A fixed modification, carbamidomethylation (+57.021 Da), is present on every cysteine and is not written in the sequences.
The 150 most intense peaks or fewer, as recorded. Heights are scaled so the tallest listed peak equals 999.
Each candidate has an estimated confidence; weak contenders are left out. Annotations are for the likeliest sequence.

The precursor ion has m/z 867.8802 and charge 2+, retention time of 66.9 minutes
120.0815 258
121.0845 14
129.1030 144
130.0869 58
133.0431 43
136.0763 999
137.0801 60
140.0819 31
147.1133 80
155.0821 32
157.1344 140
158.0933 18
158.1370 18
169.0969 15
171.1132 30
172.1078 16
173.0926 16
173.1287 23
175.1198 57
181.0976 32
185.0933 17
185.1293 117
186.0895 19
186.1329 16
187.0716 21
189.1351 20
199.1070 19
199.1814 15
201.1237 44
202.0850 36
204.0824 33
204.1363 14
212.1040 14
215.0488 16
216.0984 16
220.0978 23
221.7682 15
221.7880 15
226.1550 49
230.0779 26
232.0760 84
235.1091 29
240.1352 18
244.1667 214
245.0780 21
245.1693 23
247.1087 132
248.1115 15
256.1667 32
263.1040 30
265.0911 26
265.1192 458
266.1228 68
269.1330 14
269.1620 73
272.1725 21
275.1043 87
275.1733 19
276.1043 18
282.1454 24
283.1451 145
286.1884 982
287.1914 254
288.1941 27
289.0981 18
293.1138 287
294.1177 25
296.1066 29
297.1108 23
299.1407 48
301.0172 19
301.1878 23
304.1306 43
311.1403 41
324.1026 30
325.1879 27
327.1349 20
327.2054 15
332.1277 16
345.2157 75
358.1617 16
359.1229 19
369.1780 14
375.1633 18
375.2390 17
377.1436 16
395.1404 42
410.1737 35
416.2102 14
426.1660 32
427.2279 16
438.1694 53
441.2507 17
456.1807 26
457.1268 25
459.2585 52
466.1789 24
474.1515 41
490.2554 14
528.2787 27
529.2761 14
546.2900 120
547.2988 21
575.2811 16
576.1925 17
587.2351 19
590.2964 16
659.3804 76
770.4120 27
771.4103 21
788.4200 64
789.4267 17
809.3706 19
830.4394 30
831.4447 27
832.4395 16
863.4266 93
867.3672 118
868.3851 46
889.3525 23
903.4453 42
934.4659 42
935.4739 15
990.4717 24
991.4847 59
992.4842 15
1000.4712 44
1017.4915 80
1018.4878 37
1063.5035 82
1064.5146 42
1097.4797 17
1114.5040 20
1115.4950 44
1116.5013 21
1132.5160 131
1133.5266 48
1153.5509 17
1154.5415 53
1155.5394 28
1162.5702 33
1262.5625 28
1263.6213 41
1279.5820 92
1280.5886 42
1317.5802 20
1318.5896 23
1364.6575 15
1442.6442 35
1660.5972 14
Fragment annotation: 147.1133 -> y(1), 244.1667 -> y(2), 345.2157 -> y(3), 459.2585 -> y(4), 546.2900 -> y(5), 659.3804 -> y(6), 788.4200 -> y(7), 903.4453 -> y(8), 1017.4915 -> y(9), 1132.5160 -> y(10), 1279.5820 -> y(11), 1442.6442 -> y(12), 293.1138 -> b(2), 456.1807 -> b(3), 129.1030 -> y(1)-H2O, 130.0869 -> y(1)-NH3, 226.1550 -> y(2)-H2O, 327.2054 -> y(3)-H2O, 441.2507 -> y(4)-H2O, 528.2787 -> y(5)-H2O, 770.4120 -> y(7)-H2O, 1000.4712 -> y(9)-NH3, 1114.5040 -> y(10)-H2O, 1115.4950 -> y(10)-NH3, 1262.5625 -> y(11)-NH3, 275.1043 -> b(2)-H2O, 438.1694 -> b(3)-H2O, 265.1192 -> a(2), 171.1132 -> int. TP-CO, 173.1287 -> int. LS-CO, 181.0976 -> int. TP-H2O, 199.1070 -> int. TP, 201.1237 -> int. LS, 202.0850 -> int. SN, 216.0984 -> int. NT, 230.0779 -> int. DN, 235.1091 -> int. FD-CO, 245.0780 -> int. DE, 263.1040 -> int. FD, 283.1451 -> int. YF-CO, 299.1407 -> int. YY-CO, 311.1403 -> int. YF, 327.1349 -> int. YY, 358.1617 -> int. DEL, 359.1229 -> int. NDE, 426.1660 -> int. YFD, 474.1515 -> int. DNDE, 120.0815 -> Imm-F, 136.0763 -> Imm-Y, 121.0845 -> Imm-F 13C, 137.0801 -> Imm-Y 13C, 245.1693 -> y(2) 13C, 266.1228 -> a(2) 13C, 294.1177 -> b(2) 13C, 771.4103 -> y(7)-H2O 13C, 789.4267 -> y(7) 13C, 1018.4878 -> y(9) 13C, 1116.5013 -> y(10)-NH3 13C, 1133.5266 -> y(10) 13C, 1280.5886 -> y(11) 13C
Proposed peptides:
#1 EYYFDNDELSNTPK: 99%
PTMs: none
Elemental formula: C77H107N17O29
Calculated monoisotopic mass: 1733.7421 Da
Precursor error: +2.2 ppm
Cleavages seen: 12 of 13
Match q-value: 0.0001
Precursor neutral mass: 1733.746 Da
Order taken from the database: E1-Y2

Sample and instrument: Species in the dataset: Candidatus Kuenenia stuttgartensis and Candidatus Brocadia sapporoensis. Conditions of this sample: material: enrichment culture biomass. For digestion, trypsin was used. For these measurements the instrument was Q Exactive and fragmentation was done by HCD.